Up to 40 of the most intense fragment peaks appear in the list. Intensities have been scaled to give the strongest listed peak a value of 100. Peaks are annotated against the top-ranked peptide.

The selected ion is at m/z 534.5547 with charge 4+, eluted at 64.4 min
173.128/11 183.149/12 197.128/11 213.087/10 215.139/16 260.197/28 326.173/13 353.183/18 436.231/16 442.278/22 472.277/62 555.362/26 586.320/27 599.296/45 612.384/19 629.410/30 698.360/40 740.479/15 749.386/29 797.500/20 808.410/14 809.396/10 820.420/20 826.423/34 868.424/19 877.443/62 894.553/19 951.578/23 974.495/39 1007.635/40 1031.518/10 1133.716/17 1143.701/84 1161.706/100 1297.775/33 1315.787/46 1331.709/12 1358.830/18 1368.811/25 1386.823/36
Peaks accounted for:
y2	260.197
y4	472.277
y5	586.320
y6	749.386
y7	820.420
y8	877.443
y9	974.495
y10	1031.518
b4	442.278
b5	555.362
b6	612.384
b7	740.479
b10	1007.635
b12	1161.706
b14	1315.787
b15	1386.823
b12-H2O	1143.701
b14-H2O	1297.775
b15-H2O	1368.811
a12	1133.716
a15	1358.830
int(TI-H2O)	197.128
int(PD)	213.087
int(TI)	215.139
int(PDL)	326.173
Peptide: RLATIGKPLGPGPGAYNPDLK
Conf.: secure
Mods: none; Error: -0.1 ppm; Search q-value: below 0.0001; Protein: Uncharacterized protein (g.15500, A0A1B6F098); Residues the ladder does not order: R1-T4, P8-G10, P18-D19, L20-K21

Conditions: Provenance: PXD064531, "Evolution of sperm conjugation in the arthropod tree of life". Recorded for this sample: organism: Cuerna striata; material: spermatostyles (pooled from several males); extract: SDS-PAGE gel slice, in-gel tryptic digest; fraction: gel slice 3. Digestion: trypsin. Instrument of acquisition: Orbitrap Fusion Lumos.